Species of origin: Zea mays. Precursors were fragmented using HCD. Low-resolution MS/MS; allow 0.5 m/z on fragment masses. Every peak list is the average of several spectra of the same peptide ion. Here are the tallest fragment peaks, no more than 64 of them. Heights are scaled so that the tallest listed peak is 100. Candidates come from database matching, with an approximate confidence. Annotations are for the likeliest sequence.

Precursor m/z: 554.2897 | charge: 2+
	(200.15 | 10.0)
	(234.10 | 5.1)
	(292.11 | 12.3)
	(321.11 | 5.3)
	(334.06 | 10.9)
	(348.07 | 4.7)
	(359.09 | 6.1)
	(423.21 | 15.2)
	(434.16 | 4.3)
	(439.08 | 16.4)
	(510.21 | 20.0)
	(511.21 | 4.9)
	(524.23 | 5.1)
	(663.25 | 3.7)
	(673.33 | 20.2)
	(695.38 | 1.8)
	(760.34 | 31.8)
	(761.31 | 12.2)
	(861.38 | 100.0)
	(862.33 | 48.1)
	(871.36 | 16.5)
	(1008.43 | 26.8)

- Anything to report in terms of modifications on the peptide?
  No, there is none to report.

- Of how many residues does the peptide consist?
  Number of residues: 9.

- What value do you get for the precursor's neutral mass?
  Computed: 1106.565 Da. Method: (m/z − 1.00728) × 2.

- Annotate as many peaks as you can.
  y(3) at 423.21 | y(4) at 510.21 | y(5) at 673.33 | y(6) at 760.34 | y(7) at 861.38 | y(8) at 1008.43 | b(3) at 348.07 | y(2)-H2O at 292.11 | y(4) iso1 at 511.21 | y(6) iso1 at 761.31 | y(7) iso1 at 862.33

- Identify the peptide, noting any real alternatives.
  VFTSYSIYK (very high, 99%)